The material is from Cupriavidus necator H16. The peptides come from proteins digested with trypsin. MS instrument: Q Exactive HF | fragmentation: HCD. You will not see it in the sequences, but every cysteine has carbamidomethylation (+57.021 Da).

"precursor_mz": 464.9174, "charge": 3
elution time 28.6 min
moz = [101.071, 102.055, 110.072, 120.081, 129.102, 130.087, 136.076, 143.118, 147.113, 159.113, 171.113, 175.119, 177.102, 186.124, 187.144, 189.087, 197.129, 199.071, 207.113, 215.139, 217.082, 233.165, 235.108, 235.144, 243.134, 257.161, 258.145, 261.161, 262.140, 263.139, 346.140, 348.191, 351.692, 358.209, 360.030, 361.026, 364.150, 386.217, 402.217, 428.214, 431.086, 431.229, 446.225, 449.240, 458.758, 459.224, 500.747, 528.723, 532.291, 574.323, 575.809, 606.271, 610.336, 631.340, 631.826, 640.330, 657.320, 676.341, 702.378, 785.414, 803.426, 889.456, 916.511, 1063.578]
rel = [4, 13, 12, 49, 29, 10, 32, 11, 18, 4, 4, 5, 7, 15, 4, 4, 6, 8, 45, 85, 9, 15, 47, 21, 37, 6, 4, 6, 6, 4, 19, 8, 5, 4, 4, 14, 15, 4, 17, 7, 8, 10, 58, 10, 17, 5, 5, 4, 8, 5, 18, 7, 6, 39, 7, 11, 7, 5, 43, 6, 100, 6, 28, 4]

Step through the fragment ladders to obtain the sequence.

A precursor at m/z 464.9174 with charge 3+ means a neutral mass of 1391.730 Da.

Series: y; read from: C-terminus; start: water plus a proton (19.018):
y1 147.113: +128.095 = K
y2 262.140: +115.027 = D
y4 446.225: +184.085 = a gap, perhaps P + S
y5 574.323: +128.098 = K
y6 631.340: +57.017 = G
y7 702.378: +71.038 = A
y8 803.426: +101.048 = T
y9 916.511: +113.085 = L/I
y10 1063.578: +147.067 = F
From the last y ion to the intact peptide (MH+): 329.16 = residues not identified by this step

The steps fix {329.16}FLTAGK{184.085}DK, where a mass stands for residues that they leave open. Leu and Ile weigh the same, so both are written L.

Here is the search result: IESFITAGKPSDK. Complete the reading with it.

IES accounts for the 329.16 gap (calc. 329.159).
PS accounts for the 184.085 gap (calc. 184.085).
Whole peptide: calculated 1391.730 Da, measured 1391.730.

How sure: very strong, 99%
Fragment assignments:
102.055  imm. E
120.081  imm. F
129.102  y1-H2O
130.087  y1-NH3
147.113  y1
186.124  int GK
189.087  int ES-CO
199.071  int ES-H2O
207.113  int SF-CO
215.139  a2
217.082  int ES
233.165  int FI-CO
235.108  int SF
243.134  b2
257.161  int AGK
261.161  int FI
262.140  y2
346.140  int ESF-H2O
348.191  int SFI
351.692  y7 2+
358.209  int TAGK
364.150  int ESF
402.217  y8 2+
428.214  y4-H2O
446.225  y4
449.240  int SFIT
458.758  y9 2+
459.224  b4-H2O
532.291  y10 2+
574.323  y5
575.809  y11 2+
631.340  y6
640.330  y12 2+
702.378  y7
785.414  y8-H2O
803.426  y8
916.511  y9
1063.578  y10